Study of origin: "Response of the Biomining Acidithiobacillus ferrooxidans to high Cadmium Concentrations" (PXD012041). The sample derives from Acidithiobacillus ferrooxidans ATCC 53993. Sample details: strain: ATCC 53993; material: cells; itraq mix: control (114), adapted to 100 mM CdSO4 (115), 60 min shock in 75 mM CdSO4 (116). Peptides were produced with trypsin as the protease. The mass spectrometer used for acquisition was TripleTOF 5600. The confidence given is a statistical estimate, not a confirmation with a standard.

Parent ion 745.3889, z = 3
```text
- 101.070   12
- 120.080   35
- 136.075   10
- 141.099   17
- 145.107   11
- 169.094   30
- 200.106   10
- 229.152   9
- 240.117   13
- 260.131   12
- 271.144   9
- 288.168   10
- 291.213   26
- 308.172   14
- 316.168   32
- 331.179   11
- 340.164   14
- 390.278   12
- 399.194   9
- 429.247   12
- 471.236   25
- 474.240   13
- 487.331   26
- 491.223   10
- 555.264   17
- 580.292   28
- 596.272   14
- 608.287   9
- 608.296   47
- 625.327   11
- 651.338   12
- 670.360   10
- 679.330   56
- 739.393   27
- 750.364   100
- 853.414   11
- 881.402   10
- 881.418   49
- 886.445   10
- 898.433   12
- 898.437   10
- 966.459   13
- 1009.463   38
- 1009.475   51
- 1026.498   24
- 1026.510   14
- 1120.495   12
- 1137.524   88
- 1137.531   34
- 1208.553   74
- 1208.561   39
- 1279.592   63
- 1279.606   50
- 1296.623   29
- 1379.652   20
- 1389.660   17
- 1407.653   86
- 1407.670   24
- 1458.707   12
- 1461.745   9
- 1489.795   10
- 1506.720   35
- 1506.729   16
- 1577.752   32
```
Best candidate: [iTRAQ4plex]-YYHAAMQQAAQVAPAFLLP, 0.99
Modified residues: an iTRAQ 4-plex tag on the N-terminus
Bond coverage: 14 of 18
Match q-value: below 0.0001
Protein match: Polyamine aminopropyltransferase (speE, A0A2W1K744)
Neutral mass: 2233.145 Da
Ion assignments: 750.364 [b5+]; 1137.524 [b8+]; 1407.653 [b11+]; 679.330 [b4+]; 1279.606 [b10+]; 608.296 [b3+]; 1208.561 [b9+]; 1009.463 [b7+]; 120.080 [Imm-F]; 1577.752 [b13+]; 580.292 [a3+]; 739.393 [precursor-H2O+++]; 471.236 [b2+]; 1379.652 [a11+]; 1389.660 [b11-H2O+]; 1506.729 [b12+]; 596.272 [b9-NH3++]; 340.164 [b4++]; 308.172 [b1+]; 651.338 [a4+]; 101.070 [Imm-Q]; 1120.495 [b8-NH3+]; 429.247 [int PAFL]; 853.414 [a6+]; 881.402 [b6+]; 136.075 [Imm-Y]; 229.152 [y2+]